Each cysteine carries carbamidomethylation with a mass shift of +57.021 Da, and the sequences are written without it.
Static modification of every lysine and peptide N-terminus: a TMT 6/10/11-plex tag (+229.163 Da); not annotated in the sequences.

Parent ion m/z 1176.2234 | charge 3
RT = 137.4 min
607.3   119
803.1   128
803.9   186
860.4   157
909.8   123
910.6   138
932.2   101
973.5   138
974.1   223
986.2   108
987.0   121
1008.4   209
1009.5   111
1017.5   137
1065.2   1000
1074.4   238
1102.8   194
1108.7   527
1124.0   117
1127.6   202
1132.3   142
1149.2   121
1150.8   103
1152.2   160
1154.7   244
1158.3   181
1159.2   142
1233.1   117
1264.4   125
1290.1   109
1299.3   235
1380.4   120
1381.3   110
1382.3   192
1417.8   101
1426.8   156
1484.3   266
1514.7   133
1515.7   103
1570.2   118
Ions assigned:
1065.2 b17-H2O²⁺
1108.7 b29³⁺ or b18-H2O²⁺
1074.4 b17²⁺
974.1 b15²⁺
860.4 b13²⁺ or b21³⁺
1017.5 b16²⁺
1380.4 y14
1570.2 b27²⁺
1233.1 b20²⁺
1381.3 y14 iso1
1290.1 b21²⁺
Top candidate: DLFLEHAHNLADNVQSISTENTTADGDNAGQ
Probability correct: 90%
Mods: only the fixed ones
Chemical formula: C144[13C]4H229N42[15N]O57
Monoisotopic mass: 3525.6447 Da
Precursor mass error: +1.0 ppm
Backbone bonds with an ion: 6 of 30
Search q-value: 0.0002
Protein match: CCAAT/enhancer-binding protein gamma (CEBPG, P53567)
Residues: 120-150
Order taken from the database: D1-Q15, S18-E20, T22-D27, N28-Q31

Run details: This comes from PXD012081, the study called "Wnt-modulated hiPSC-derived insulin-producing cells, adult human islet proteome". Organism of origin: Homo sapiens. Conditions of this sample: run type: fraction series; material: hiPSC-derived pancreatic endocrine cells and adult pancreatic islets (mixed in TMT pool); extract: basic pH reversed-phase peptide fraction. enzyme=trypsin. Instrument = Orbitrap Fusion; fragmentation = CID. Fragment masses are of low resolution, good to about 0.5 m/z.